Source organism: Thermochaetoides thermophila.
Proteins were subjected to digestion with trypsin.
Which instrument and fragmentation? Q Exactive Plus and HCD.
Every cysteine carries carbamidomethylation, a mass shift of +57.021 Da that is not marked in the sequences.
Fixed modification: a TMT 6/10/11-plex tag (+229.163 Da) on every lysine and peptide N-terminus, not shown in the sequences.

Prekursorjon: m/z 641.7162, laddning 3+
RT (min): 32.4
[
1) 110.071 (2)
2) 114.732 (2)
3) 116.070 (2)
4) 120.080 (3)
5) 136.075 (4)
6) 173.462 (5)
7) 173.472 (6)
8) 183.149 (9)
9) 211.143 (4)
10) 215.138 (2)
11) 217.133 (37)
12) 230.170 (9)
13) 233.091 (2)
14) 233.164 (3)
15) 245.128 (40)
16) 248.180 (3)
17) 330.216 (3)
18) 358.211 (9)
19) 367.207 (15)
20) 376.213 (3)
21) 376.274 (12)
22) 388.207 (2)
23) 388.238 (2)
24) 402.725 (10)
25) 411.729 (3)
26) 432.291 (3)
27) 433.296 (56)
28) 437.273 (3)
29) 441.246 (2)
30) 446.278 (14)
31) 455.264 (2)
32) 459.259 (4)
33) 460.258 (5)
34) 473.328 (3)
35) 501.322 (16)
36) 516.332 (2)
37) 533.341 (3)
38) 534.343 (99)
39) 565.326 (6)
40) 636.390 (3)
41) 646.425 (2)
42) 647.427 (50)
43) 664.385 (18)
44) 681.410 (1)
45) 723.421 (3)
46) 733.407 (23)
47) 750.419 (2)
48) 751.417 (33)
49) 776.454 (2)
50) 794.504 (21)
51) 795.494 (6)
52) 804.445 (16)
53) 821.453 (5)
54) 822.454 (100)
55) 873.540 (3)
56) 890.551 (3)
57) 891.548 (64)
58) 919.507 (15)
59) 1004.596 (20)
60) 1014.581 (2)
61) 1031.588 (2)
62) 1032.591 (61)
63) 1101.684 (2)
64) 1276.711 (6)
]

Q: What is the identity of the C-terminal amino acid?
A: Lysine, symbol K.

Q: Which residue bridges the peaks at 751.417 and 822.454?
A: The residue matching the gap of 71.037 is alanine (A), residue mass 71.037.

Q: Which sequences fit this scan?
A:
1. TGLYSAPLPFITGK (high)

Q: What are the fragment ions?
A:
376.274  y(1) +K
433.296  y(2) +G
534.343  y(3) +T
647.427  y(4) +I
891.548  y(6) +PF
446.278  y(6)(2+)
1101.684  y(8) +PL
388.238  b(2) +TG
501.322  b(3) +L
664.385  b(4) +Y
751.417  b(5) +S
822.454  b(6) +A
919.507  b(7) +P
1032.591  b(8) +L
1276.711  b(10) +PF
516.332  y(3)-H2O
873.540  y(6)-H2O
437.273  y(6)-H2O(2+)
733.407  b(5)-H2O
804.445  b(6)-H2O
1014.581  b(8)-H2O
473.328  a(3)
636.390  a(4)
723.421  a(5)
1004.596  a(8)
183.149  internal PL-CO
211.143  internal PL
215.138  internal IT
217.133  internal PF-CO
245.128  internal PF
358.211  internal LPF
455.264  internal PLPF
459.259  internal PFIT
120.080  imm F
136.075  imm Y
230.170  cleaved tag